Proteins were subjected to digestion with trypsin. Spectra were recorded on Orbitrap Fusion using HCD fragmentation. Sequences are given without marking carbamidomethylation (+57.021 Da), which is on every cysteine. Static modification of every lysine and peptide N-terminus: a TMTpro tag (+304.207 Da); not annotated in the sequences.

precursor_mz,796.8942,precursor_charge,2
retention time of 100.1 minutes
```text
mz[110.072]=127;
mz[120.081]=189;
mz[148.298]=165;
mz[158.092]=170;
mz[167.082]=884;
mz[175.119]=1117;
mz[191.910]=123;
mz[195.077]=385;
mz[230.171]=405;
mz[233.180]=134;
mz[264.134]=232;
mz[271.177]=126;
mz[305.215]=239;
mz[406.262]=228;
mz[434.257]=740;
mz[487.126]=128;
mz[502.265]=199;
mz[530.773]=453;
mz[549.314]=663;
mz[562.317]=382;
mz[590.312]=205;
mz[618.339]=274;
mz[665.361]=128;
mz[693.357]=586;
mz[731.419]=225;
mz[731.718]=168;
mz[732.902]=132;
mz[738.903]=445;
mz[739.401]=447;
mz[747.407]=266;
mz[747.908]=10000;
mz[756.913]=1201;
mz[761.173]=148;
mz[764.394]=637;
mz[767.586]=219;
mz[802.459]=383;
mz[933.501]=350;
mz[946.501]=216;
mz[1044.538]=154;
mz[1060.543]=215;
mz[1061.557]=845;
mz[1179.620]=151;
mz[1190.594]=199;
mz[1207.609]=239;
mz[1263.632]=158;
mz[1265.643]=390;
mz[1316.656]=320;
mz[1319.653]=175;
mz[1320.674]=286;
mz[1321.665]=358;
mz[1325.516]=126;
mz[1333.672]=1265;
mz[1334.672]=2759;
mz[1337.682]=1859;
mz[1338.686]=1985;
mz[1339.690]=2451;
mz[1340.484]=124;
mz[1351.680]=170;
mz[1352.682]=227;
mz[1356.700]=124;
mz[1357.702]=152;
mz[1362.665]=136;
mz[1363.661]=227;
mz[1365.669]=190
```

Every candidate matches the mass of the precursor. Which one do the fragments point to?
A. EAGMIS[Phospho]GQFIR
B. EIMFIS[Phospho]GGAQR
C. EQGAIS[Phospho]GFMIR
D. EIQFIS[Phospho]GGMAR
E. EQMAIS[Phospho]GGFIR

Candidate E, EQMAIS[Phospho]GGFIR.

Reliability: 0.99
Ions assigned:
ion	m/z
y1	175.119
y5	549.314
b1	434.257
b2	562.317
b3	693.357
b4	764.394
y1-NH3	158.092
y2-NH3	271.177
y6-H3PO4	618.339
y7-H3PO4	731.419
y8-H3PO4	802.459
y9-H3PO4	933.501
y10-H3PO4	1061.557
b6-H3PO4	946.501
b8-H3PO4	1060.543
b9-H3PO4	1207.609
a1	406.262
a3	665.361
prec-H3PO4^2+	747.908
Imm-F	120.081
intact tag	305.215